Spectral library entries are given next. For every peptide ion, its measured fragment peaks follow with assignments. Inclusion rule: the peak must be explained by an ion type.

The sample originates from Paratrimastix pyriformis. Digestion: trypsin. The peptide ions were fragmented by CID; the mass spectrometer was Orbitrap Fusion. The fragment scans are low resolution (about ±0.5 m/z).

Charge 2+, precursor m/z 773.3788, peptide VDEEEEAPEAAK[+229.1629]
376.4 9 y1
447.3 10 y2
518.4 3 y3
584.2 2 b5-H2O
602.2 3 b5
703.2 6 a6
713.4 3 b6-H2O
731.2 6 b6
732.3 2 b6 13C
744.4 100 y5
745.2 5 y5 13C
764.3 6 p-H2O++
802.3 40 b7
815.6 22 y6
944.5 8 y7
1099.6 12 b10
1170.6 9 b11
Conf.: 99%

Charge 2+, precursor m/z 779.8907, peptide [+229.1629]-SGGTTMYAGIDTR
276.2 46 y2
317.3 2 b1
532.2 3 b4
561.4 3 y5
632.3 3 y6
633.3 5 b5
764.4 11 b6
770.9 14 p-H2O++
795.4 3 y7
926.5 3 y8
927.6 12 b7
998.7 10 b8
1055.6 8 b9
1168.8 8 b10
1185.7 3 y11
1242.8 5 y12
1265.7 4 b11-H2O
1283.7 100 b11
1384.8 2 b12
Conf.: 99%

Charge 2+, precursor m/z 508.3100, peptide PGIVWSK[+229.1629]
155.1 10 b2
240.2 6 a3
268.2 35 b3
339.3 28 a4
367.3 41 b4
368.3 4 b4 13C
376.3 23 y1
463.3 57 y2
464.1 4 y2 13C
499.4 13 p-H2O++
525.2 9 a5
553.3 25 b5
554.2 2 b5 13C
622.3 4 b6-H2O
631.3 4 y3-H2O
640.2 7 b6
649.4 100 y3
650.5 4 y3 13C
748.5 38 y4
861.4 3 y5
Conf.: 99%